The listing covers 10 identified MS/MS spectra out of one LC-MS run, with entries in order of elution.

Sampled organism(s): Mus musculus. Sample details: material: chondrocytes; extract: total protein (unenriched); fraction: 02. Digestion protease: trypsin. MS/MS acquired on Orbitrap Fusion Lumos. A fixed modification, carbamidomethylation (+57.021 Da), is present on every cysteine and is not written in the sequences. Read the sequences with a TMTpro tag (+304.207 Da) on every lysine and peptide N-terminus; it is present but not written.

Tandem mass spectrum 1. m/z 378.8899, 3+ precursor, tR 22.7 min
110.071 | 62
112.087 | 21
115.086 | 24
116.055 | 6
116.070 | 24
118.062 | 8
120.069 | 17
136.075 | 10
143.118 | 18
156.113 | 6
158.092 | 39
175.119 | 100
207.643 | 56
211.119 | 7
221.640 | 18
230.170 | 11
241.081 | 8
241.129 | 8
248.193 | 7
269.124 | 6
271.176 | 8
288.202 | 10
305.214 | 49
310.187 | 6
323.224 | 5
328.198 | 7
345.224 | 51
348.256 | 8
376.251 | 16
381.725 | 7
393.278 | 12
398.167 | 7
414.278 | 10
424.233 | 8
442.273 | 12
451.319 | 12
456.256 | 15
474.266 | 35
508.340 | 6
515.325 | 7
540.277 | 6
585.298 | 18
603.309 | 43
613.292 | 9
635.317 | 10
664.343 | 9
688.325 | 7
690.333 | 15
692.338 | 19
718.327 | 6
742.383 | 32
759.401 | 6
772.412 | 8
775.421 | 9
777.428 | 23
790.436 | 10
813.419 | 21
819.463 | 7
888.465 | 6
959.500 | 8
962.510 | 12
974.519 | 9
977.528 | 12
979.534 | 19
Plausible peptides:
* AREEGIR (good, 95%)
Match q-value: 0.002; Neutral mass: 1133.648 Da; Stretches of unproven order: none
Ions assigned:
- imm. R-NH3, 112.087
- y1-NH3, 158.092
- y1, 175.119
- y2-NH3, 271.176
- y2, 288.202
- intact tag, 305.214
- y3-NH3, 328.198
- y3, 345.224
- a1, 348.256
- b1, 376.251
- b5 2+, 424.233
- y4-H2O, 456.256
- y4, 474.266
- b2-NH3, 515.325
- y5-H2O, 585.298
- y5, 603.309
- y6-NH3, 742.383
- b4, 790.436

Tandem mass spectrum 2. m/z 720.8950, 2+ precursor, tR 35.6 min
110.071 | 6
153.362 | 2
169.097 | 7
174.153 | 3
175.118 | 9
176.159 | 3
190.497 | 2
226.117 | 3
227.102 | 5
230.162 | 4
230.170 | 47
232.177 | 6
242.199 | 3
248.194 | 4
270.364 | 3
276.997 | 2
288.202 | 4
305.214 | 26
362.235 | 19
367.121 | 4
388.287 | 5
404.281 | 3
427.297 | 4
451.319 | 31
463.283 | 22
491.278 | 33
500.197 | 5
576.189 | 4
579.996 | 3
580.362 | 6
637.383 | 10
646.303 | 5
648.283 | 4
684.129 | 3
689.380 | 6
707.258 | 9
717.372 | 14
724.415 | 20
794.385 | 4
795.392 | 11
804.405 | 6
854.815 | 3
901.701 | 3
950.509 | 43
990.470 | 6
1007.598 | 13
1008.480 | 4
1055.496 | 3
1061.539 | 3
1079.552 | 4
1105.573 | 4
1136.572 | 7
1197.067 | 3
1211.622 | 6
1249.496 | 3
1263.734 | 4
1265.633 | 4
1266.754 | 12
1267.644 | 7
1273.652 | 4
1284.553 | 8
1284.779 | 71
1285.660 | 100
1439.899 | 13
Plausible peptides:
* GEPESGEK (firm, 99%)
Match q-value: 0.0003; Organism: Mus musculus; Neutral mass: 1439.775 Da; Stretches of unproven order: P3-E4
Ions assigned:
- intact tag, 305.214
- b1, 362.235
- y1, 451.319
- a2, 463.283
- b2, 491.278
- int PESGE, 500.197
- y2, 580.362
- y3, 637.383
- a4, 689.380
- b4, 717.372
- y4, 724.415
- b5, 804.405
- y6, 950.509
- b7, 990.470
- y7-H2O, 1061.539
- y7, 1079.552

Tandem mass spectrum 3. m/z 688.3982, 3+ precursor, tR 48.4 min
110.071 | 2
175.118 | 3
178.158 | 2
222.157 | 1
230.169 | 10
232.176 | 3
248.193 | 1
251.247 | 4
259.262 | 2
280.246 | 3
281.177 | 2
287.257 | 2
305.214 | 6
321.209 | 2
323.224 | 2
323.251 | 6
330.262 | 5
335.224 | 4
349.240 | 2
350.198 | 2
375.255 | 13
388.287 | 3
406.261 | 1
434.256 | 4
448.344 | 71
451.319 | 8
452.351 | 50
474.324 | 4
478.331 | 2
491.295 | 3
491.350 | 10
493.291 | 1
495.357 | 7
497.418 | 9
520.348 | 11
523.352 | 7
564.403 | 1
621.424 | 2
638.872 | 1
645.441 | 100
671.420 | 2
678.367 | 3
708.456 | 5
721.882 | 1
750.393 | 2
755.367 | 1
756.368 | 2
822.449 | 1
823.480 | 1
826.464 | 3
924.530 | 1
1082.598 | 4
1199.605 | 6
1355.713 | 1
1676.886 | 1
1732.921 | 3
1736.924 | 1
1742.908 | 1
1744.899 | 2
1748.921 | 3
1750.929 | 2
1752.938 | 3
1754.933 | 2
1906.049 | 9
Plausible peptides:
* EKDGTTDSGIK (good, 90%)
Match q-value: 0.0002; Organism: Mus musculus; Neutral mass: 2062.173 Da; Stretches of unproven order: K2-D3, G4-T5
Ions assigned:
- intact tag, 305.214
- a1, 406.261
- b1, 434.256
- y1, 451.319
- b3 2+, 491.295
- y2, 564.403
- y3, 621.424
- b7 2+, 678.367
- y4, 708.456
- b8 2+, 721.882
- b9 2+, 750.393
- y5, 823.480
- y6, 924.530
- y8, 1082.598

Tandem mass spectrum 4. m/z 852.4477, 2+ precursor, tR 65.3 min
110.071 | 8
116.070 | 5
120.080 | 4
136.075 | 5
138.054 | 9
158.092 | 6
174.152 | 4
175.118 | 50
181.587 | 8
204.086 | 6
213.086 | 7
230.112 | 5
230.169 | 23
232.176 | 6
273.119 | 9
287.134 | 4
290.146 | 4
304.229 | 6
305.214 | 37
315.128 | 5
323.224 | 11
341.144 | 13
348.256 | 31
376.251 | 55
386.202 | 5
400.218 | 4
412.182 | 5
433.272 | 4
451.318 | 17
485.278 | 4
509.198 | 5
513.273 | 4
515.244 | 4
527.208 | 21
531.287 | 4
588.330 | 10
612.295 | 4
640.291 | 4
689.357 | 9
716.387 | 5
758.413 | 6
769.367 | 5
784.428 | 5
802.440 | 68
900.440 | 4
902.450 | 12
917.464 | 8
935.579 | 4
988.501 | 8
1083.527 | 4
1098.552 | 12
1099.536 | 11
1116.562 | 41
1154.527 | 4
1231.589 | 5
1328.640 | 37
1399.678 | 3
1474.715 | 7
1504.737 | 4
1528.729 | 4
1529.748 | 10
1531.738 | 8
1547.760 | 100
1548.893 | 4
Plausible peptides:
* APDQADLTGGALDR (firm, 99%)
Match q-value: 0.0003; Organism: Mus musculus; Neutral mass: 1702.881 Da; Stretches of unproven order: T8-G9, G10-L12
Ions assigned:
- y1-NH3, 158.092
- y1, 175.118
- int PD, 213.086
- y2-NH3, 273.119
- int TGGA, 287.134
- y2, 290.146
- intact tag, 305.214
- int DQA, 315.128
- int PDQ, 341.144
- a1, 348.256
- b1, 376.251
- y3-NH3, 386.202
- int PDQA, 412.182
- y5-H2O, 513.273
- int PDQAD, 527.208
- y5, 531.287
- b3, 588.330
- int PDQADL, 640.291
- y7, 689.357
- b4, 716.387
- y8-H2O, 784.428
- y8, 802.440
- y9-NH3, 900.440
- b6, 902.450
- y9, 917.464
- y10, 988.501
- y11-H2O, 1098.552
- y11-NH3, 1099.536
- y11, 1116.562
- y12, 1231.589
- y13, 1328.640

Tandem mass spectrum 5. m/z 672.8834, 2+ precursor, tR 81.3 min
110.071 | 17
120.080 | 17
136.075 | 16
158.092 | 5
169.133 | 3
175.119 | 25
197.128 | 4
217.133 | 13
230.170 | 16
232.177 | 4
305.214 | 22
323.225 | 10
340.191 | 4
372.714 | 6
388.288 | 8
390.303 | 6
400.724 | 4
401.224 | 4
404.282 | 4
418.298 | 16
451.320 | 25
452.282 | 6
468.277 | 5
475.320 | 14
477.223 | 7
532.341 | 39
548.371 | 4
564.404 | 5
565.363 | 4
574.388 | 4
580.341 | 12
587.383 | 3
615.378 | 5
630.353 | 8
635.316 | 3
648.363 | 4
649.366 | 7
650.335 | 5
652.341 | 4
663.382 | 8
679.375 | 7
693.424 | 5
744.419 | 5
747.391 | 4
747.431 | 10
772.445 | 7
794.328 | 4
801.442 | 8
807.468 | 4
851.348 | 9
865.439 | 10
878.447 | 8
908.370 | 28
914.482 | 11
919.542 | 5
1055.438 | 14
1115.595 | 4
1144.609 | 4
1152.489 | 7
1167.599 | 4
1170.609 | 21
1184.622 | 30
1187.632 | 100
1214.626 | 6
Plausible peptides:
* FQINTYVR (good, 90%)
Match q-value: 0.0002; Organism: Mus musculus; Neutral mass: 1343.752 Da; Stretches of unproven order: T5-V7
Ions assigned:
- imm. F, 120.080
- imm. Y, 136.075
- y1-NH3, 158.092
- y1, 175.119
- intact tag, 305.214
- b1, 452.282
- b2, 580.341
- y5-NH3, 635.316
- y5, 652.341
- b3, 693.424
- b4, 807.468

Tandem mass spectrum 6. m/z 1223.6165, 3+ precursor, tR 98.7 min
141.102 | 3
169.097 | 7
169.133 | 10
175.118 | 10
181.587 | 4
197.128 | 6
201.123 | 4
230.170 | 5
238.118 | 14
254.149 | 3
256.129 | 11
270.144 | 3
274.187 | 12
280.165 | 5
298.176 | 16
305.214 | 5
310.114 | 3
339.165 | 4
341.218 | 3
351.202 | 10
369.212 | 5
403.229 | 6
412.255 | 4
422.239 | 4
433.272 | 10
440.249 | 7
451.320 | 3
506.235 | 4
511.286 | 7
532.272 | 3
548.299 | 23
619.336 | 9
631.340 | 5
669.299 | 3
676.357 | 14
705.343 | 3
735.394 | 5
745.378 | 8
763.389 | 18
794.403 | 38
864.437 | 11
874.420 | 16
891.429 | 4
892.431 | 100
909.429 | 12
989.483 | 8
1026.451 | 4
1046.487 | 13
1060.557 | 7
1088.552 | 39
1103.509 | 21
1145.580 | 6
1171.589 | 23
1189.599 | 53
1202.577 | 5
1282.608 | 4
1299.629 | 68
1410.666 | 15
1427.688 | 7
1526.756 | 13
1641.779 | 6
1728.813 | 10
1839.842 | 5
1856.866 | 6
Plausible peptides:
* QDAGSEPVTPASLAALQSDVQPVGHDYVEEVR (firm, 99%)
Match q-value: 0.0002; Organism: Mus musculus; Neutral mass: 3667.828 Da; Stretches of unproven order: P10-L16
Ions assigned:
- int PA-CO, 141.102
- int PA, 169.097
- int PV-CO, 169.133
- y1, 175.118
- int PV, 197.128
- int VT, 201.123
- int PAS-H2O, 238.118
- int PVG, 254.149
- int PAS, 256.129
- int TPA, 270.144
- y2, 274.187
- int PVT-H2O, 280.165
- int PVT, 298.176
- intact tag, 305.214
- int GHD, 310.114
- int VTPA, 369.212
- y3, 403.229
- b1, 433.272
- int PASLA, 440.249
- int PVGHD, 506.235
- int PASLAA, 511.286
- y4, 532.272
- b2, 548.299
- b3, 619.336
- y5, 631.340
- int PVGHDY, 669.299
- b4, 676.357
- y12-H2O 2+, 705.343
- a5, 735.394
- b5-H2O, 745.378
- b5, 763.389
- y6, 794.403
- a6, 864.437
- b6-H2O, 874.420
- b6, 892.431
- y7, 909.429
- b7, 989.483
- y8, 1046.487
- a8, 1060.557
- b8, 1088.552
- y9, 1103.509
- b9-H2O, 1171.589
- b9, 1189.599
- y10, 1202.577
- y11-NH3, 1282.608
- y11, 1299.629
- y12-NH3, 1410.666
- y12, 1427.688
- y13, 1526.756
- y14, 1641.779
- y15, 1728.813
- y16-NH3, 1839.842
- y16, 1856.866

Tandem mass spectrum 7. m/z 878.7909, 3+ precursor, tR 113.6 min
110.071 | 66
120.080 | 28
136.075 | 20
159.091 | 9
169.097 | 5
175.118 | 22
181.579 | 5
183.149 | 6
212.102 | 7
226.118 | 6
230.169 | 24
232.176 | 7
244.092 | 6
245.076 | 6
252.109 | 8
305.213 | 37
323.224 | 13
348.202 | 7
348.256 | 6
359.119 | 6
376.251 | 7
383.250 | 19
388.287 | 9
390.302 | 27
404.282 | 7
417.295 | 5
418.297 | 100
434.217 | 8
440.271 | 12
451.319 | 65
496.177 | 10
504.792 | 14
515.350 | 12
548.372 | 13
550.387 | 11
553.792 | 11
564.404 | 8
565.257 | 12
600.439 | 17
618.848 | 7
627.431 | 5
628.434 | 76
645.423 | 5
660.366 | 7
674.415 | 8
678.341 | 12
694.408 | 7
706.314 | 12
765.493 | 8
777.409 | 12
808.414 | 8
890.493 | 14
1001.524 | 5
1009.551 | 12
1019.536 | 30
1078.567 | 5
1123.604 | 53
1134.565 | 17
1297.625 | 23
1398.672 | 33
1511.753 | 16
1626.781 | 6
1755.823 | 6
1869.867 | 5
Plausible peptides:
* IPIHNEDITYDELVLMMQR (firm, 99%)
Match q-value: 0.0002; Organism: Mus musculus; Neutral mass: 2633.351 Da; Stretches of unproven order: M17-Q18
Ions assigned:
- imm. H, 110.071
- imm. Y, 136.075
- y1, 175.118
- int NE, 244.092
- int ED, 245.076
- int HN, 252.109
- intact tag, 305.213
- int PIH, 348.202
- int NED, 359.119
- b4 2+, 383.250
- a1, 390.302
- b1, 418.297
- y3, 434.217
- b5 2+, 440.271
- int HNED, 496.177
- b6 2+, 504.792
- b2, 515.350
- b7-NH3 2+, 553.792
- y4, 565.257
- a3, 600.439
- b8 2+, 618.848
- b3, 628.434
- b9-H2O 2+, 660.366
- y5, 678.341
- int PIHNED, 706.314
- b4, 765.493
- y6, 777.409
- b11 2+, 808.414
- y7, 890.493
- y8-H2O, 1001.524
- y8, 1019.536
- b7, 1123.604
- y9, 1134.565
- y10, 1297.625
- y11, 1398.672
- y12, 1511.753
- y13, 1626.781
- y14, 1755.823
- y15, 1869.867

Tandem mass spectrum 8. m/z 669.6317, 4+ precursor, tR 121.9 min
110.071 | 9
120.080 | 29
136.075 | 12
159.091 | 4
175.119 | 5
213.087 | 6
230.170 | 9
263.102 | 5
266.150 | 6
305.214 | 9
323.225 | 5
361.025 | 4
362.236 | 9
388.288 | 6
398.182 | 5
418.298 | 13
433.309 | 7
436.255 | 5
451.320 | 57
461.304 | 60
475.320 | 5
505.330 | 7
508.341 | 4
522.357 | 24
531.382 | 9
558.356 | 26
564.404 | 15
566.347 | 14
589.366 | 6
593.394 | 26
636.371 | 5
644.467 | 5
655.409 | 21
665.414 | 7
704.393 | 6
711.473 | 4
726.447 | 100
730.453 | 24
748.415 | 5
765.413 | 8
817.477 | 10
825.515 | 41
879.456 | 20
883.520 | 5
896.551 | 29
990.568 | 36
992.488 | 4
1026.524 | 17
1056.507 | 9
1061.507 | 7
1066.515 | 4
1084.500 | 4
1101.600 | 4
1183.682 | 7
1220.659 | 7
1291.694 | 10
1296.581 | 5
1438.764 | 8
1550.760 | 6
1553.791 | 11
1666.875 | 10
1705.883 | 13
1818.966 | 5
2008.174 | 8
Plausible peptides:
* GVPPAVALLDFATEPYHAAK (firm, 99%)
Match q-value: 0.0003; Organism: Mus musculus; Neutral mass: 2674.498 Da; Stretches of unproven order: T13-E14, P15-Y16
Ions assigned:
- imm. H, 110.071
- imm. F, 120.080
- imm. Y, 136.075
- int DF, 263.102
- int PPA, 266.150
- intact tag, 305.214
- b1, 362.236
- int PYH, 398.182
- a2, 433.309
- int PPAVA, 436.255
- y1, 451.320
- b2, 461.304
- y2-NH3, 505.330
- y2, 522.357
- b3, 558.356
- y3, 593.394
- b4, 655.409
- b5, 726.447
- y4, 730.453
- b6, 825.515
- b7, 896.551
- y6, 990.568
- y7-H2O, 1101.600
- y8, 1220.659
- y9, 1291.694
- y10, 1438.764
- y11, 1553.791
- y12, 1666.875

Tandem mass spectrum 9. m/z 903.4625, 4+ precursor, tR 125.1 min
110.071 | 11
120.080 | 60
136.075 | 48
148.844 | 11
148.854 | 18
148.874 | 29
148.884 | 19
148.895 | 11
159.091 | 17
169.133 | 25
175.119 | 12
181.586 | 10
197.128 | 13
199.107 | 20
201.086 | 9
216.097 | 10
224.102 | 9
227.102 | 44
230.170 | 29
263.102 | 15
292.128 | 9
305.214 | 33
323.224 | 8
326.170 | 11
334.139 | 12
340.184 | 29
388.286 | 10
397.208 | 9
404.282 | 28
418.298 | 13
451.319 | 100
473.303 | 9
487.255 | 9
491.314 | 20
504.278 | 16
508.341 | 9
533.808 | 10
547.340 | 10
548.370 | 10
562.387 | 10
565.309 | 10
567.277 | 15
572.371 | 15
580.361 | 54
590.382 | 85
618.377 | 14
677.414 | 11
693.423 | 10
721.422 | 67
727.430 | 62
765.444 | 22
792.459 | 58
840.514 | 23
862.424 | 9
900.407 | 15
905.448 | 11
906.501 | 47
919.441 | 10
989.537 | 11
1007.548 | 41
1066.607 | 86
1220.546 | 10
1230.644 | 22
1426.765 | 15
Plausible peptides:
* VSVMANTPSGPVEAFDFAEYQPELFEK (good, 90%)
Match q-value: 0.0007; Organism: Mus musculus; Neutral mass: 3609.821 Da; Stretches of unproven order: P8-Q21, P22-E23
Ions assigned:
- imm. F, 120.080
- imm. Y, 136.075
- int PV-CO, 169.133
- int PV, 197.128
- int TP, 199.107
- int EA, 201.086
- int NT, 216.097
- int PE, 227.102
- int FD, 263.102
- int YQ, 292.128
- intact tag, 305.214
- int PVE, 326.170
- int AFD, 334.139
- int PEL, 340.184
- int PVEA, 397.208
- b1, 404.282
- y1, 451.319
- b2-H2O, 473.303
- int PELF, 487.255
- b2, 491.314
- y6 2+, 533.808
- a3, 562.387
- int PSGPVE, 567.277
- b3-H2O, 572.371
- y2, 580.361
- b3, 590.382
- a4, 693.423
- b4, 721.422
- y3, 727.430
- b5, 792.459
- y4, 840.514
- b6, 906.501
- b7-H2O, 989.537
- b7, 1007.548
- y6, 1066.607
- b10-H2O, 1230.644
- b12-H2O, 1426.765

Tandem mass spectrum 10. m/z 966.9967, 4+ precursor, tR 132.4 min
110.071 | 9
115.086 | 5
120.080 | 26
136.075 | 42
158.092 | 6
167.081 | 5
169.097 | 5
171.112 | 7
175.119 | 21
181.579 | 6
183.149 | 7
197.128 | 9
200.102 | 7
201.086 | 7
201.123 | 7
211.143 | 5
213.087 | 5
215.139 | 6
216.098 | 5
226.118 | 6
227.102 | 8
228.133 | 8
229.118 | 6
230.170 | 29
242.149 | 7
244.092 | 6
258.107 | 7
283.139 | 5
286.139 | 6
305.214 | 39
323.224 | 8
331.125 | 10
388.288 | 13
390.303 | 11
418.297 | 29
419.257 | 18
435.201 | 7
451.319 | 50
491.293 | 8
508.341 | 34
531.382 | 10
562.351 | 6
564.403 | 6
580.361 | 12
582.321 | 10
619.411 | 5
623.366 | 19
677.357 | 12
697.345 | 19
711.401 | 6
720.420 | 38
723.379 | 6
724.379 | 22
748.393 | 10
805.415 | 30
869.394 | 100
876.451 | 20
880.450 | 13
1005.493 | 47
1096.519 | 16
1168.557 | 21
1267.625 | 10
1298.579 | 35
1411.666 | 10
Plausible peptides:
* NYDGDVQSDILAQGFGSLGLMTSVLVCPDGK (good, 90%)
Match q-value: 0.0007; Organism: Mus musculus; Neutral mass: 3863.958 Da; Stretches of unproven order: G4-D5, V6-Q7, S8-D9, L11-V26
Ions assigned:
- imm. F, 120.080
- imm. Y, 136.075
- int LG, 171.112
- int AQ, 200.102
- int SL, 201.123
- int PD, 213.087
- int QS, 216.098
- int VQ, 228.133
- int DI, 229.118
- intact tag, 305.214
- int QSD, 331.125
- b1, 419.257
- y1, 451.319
- y2, 508.341
- b2, 582.321
- y3, 623.366
- b3, 697.345
- y4, 720.420
- b5, 869.394
- y5, 880.450
- b7, 1096.519
- b9, 1298.579
- b10, 1411.666